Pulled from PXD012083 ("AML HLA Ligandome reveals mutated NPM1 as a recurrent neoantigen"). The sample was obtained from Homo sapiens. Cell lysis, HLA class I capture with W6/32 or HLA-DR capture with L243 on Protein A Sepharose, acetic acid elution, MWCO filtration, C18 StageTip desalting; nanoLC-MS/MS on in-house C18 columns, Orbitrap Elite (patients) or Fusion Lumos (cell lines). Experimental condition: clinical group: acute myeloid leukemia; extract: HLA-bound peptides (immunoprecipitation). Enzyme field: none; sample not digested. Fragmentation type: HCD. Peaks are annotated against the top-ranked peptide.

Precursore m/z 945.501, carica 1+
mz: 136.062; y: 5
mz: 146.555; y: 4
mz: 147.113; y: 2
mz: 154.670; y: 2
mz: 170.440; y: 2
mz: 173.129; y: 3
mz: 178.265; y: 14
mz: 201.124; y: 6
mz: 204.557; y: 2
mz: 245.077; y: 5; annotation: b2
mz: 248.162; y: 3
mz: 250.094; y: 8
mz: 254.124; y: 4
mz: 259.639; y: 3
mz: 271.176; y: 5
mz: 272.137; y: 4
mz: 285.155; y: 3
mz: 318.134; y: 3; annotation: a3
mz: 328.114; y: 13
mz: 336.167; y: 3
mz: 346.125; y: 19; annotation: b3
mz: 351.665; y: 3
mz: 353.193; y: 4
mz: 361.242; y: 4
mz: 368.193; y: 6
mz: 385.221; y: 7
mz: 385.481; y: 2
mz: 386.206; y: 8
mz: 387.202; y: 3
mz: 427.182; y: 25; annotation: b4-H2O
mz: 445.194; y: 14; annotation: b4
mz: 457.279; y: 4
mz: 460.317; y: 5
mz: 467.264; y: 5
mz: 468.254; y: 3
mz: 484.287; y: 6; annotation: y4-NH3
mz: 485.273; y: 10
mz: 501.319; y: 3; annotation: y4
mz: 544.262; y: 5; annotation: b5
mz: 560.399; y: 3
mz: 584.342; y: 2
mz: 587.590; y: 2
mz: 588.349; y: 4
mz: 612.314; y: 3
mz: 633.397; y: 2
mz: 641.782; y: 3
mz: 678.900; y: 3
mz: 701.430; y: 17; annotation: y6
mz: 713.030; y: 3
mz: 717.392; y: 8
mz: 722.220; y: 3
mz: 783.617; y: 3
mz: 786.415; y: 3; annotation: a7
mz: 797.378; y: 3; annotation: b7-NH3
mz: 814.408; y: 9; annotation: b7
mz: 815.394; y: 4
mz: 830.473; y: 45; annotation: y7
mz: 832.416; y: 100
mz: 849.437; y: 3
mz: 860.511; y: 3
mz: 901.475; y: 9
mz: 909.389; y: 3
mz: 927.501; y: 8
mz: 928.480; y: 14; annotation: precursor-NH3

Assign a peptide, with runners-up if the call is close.
DETVVNRI
Probability: 99%
Alternative assignments: none

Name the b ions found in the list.
b2, b3, b4, b5 and b7.